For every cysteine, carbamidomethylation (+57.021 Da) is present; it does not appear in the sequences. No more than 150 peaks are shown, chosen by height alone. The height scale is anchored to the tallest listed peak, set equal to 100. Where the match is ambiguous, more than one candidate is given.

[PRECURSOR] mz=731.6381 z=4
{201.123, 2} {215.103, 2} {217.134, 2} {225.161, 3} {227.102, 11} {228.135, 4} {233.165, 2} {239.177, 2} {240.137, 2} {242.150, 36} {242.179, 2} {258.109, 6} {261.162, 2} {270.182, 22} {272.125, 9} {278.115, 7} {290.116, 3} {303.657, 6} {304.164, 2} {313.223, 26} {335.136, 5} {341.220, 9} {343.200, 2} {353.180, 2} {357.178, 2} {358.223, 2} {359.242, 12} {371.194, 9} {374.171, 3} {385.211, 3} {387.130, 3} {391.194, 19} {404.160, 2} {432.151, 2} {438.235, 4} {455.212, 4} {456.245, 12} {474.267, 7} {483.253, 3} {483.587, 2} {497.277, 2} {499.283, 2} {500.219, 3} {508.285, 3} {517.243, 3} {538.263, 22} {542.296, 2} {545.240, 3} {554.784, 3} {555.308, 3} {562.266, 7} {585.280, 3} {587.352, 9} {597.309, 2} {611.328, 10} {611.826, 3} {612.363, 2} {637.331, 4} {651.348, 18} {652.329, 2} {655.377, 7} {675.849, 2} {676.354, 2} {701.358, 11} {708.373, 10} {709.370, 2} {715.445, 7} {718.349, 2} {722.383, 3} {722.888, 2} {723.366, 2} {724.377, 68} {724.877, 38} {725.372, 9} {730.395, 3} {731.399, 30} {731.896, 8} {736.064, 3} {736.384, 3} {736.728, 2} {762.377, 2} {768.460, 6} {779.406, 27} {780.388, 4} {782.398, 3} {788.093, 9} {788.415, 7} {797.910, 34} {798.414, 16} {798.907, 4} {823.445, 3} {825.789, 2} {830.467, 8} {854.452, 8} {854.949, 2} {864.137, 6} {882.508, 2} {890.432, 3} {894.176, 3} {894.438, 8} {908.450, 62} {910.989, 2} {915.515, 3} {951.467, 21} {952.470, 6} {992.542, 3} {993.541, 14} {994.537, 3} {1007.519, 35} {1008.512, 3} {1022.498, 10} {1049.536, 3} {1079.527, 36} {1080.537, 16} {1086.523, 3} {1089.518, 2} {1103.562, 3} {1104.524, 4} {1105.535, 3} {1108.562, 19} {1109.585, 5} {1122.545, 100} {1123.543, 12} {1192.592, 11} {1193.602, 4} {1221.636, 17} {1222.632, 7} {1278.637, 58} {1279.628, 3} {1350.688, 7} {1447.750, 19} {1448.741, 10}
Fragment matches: 359.242 y3 +ALR, 474.267 y4 +D, 587.352 y5 +I, 715.445 y6 +K, 358.223 y6++, 830.467 y7 +D, 993.541 y8 +Y, 497.277 y8++, 1108.562 y9 +D, 554.784 y9++, 1221.636 y10 +I, 611.328 y10++, 1350.688 y11 +E, 675.849 y11++, 1447.750 y12 +P, 724.377 y12++, 483.253 y12+++, 797.910 y13++ +F, 854.452 y14++ +I, 910.989 y15++ +I, 736.064 y18+++ +KEQ, 788.093 y20+++ +GV, 825.789 y21+++ +I, 335.136 b3 +GNY, 562.266 b5 +NI, 718.349 b7 +GV, 1103.562 b10 +KEQ, 432.151 b4-NH3, 545.240 b5-NH3, 1086.523 b10-NH3, 270.182 internal IGV, 353.180 internal EQI-H2O, 371.194 internal EQI, 374.171 internal FPE, 455.212 internal PEID, 483.587 y12+++ isotope, 611.826 y10++ isotope, 676.354 y11++ isotope, 724.877 y12++ isotope, 798.414 y13++ isotope, 854.949 y14++ isotope, 994.537 y8 isotope, 1222.632 y10 isotope
Best hit: GNYNIGVKEQIIFPEIDYDKIDALR, near certain
Modifications: none; Formula: C133H207N33O41; Error: +3.6 ppm; Matched intensity: 33%; Cleavages seen: 17 of 24; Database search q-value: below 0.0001; Precursor neutral mass: 2922.523 Da; Residues whose order the peaks leave open: G1-Y3, G6-V7, K8-Q10, A23-R25

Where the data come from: Sample from Burkholderia sp. H5.7(2011). Sample conditions: strain: SRS-46; genome: SAMN08567954; material: cells; treatment: uranyl nitrate; dose: 1000 µM uranium; time: 1 day; medium: 4 M medium with 0.04% yeast extract. Digestion of the proteins employed trypsin. Tandem mass spectra were obtained on Q Exactive.